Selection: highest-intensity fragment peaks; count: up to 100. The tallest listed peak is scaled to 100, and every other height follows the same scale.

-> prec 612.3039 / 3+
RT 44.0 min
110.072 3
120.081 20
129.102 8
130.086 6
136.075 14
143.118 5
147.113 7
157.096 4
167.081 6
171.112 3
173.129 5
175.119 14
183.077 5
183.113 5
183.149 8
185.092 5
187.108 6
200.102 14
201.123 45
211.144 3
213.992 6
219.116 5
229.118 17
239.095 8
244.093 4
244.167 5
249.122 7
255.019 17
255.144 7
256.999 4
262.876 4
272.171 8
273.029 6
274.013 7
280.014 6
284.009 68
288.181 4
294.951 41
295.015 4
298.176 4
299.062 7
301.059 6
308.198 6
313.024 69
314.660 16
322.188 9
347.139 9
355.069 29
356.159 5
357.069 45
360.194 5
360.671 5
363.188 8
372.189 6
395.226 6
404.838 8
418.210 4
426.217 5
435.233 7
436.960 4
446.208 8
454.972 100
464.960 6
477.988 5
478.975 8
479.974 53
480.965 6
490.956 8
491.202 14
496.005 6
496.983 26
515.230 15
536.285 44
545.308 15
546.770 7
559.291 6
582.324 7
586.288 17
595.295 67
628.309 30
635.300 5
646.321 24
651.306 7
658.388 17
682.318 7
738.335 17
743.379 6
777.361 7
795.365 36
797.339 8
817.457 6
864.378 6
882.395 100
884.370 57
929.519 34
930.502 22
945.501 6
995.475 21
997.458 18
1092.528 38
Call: AQM[+15.9949]VLSPPLSGSDTYPR
Probability: 99%
Modified residues: oxidation on M3
Formula: C79H127N21O27S
Mass error: -1.8 ppm
Bonds covered: 15 of 16
Source protein: Serine/threonine-protein kinase PAK 5 (PAK5, Q9P286)
Precursor neutral mass: 1833.890 Da
Order not fixed by the main ion series: A1-Q2
Fragment matches: 136.075: imm. Y, 175.119: y1, 183.077: b2-NH3, 200.102: b2, 255.144: y2-NH3, 272.171: y2, 298.176: int LSP, 308.198: int PPL, 347.139: b3, 360.194: int M[+15.9949]VL, 360.671: y6-H2O++, 395.226: int LSPP, 418.210: y3-NH3, 435.233: y3, 446.208: b4, 536.285: y4, 546.770: y10++, 559.291: b5, 582.324: b6-CH4SO, 586.288: y11-H2O++, 595.295: y11++, 628.309: b6-H2O, 646.321: b6, 651.306: y5, 738.335: y6, 743.379: b7, 777.361: y7-H2O, 795.365: y7, 864.378: y8-H2O, 882.395: y8, 995.475: y9, 1092.528: y10

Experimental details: Biological source: Homo sapiens. enzyme=trypsin. Dissociation method: HCD.